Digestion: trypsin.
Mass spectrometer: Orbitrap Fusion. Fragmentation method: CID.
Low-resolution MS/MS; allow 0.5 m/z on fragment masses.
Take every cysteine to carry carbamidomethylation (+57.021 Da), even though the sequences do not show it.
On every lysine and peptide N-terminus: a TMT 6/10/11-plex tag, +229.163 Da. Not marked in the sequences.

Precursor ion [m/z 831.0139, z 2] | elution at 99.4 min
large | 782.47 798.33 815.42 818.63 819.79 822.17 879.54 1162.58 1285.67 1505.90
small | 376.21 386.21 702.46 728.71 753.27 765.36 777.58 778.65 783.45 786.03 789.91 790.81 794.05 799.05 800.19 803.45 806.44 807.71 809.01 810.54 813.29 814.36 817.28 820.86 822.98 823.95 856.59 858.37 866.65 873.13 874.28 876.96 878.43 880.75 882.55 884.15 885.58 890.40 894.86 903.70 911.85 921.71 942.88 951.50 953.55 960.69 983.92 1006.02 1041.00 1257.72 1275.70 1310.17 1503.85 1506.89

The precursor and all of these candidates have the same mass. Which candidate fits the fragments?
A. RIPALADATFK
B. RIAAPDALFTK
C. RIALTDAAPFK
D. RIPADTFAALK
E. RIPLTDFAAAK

D: RIPADTFAALK.

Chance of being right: 0.98
Interpreted peaks: y1 = 376.21, b1 = 386.21, b5-NH3 = 765.36, b5 = 782.47, b5 M+1 = 783.45, parent-H2O^2+ = 822.17, y6 = 879.54, y9 = 1162.58, y10 = 1275.70, b10 = 1285.67